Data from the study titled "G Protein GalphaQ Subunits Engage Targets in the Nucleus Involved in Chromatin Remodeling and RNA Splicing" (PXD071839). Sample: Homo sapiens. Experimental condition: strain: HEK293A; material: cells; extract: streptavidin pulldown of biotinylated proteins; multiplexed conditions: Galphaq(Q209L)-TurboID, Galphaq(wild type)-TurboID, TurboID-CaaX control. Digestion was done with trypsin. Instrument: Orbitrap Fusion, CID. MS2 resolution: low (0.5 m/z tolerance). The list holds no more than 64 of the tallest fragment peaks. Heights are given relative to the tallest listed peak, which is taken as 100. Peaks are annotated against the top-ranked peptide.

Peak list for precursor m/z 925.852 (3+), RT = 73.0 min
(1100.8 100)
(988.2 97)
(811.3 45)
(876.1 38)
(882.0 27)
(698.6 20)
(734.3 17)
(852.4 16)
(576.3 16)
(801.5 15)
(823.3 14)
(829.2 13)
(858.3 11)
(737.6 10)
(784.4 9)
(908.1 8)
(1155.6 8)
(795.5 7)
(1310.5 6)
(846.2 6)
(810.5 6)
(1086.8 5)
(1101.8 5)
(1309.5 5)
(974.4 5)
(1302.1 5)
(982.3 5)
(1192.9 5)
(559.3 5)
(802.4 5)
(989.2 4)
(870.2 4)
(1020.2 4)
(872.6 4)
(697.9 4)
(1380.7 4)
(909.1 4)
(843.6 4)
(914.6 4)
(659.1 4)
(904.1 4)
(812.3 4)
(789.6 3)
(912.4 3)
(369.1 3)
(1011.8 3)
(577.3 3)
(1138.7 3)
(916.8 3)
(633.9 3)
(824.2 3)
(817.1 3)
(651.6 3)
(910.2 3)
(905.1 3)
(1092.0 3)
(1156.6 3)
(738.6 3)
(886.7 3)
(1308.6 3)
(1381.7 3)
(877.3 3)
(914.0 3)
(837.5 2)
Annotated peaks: y6 = 576.3; y8 = 801.5; y11 = 1155.6; y13 = 1380.7; y16²⁺ = 1020.2; b1 = 737.6; b4²⁺ = 698.6; b6²⁺ = 811.3; b9²⁺ = 988.2; b11²⁺ = 1100.8; b11³⁺ = 734.3; b13²⁺ = 1192.9; b14³⁺ = 829.2; b15³⁺ = 858.3; b16³⁺ = 882.0; y6-NH3 = 559.3; y8-NH3 = 784.4; b15-H2O³⁺ = 852.4; b16-H2O³⁺ = 876.1; y6 13C = 577.3; b1 13C = 738.6; y8 13C = 802.4; y11 13C = 1156.6; y13 13C = 1381.7
ID: [+304.2071]-K[+304.2071]PK[+304.2071]EPQPEQPQPSTSAN
Estimated confidence: very likely, 90%
PTMs: a TMTpro tag on the N-terminus, a TMTpro tag on K1 and a TMTpro tag on K3
Formula: C103[13C]21H202N26[15N]6O38
Backbone bonds with an ion: 9 of 16
Protein: ATP-dependent RNA helicase DDX24 (DDX24, Q9GZR7)
Precursor neutral mass: 2774.534 Da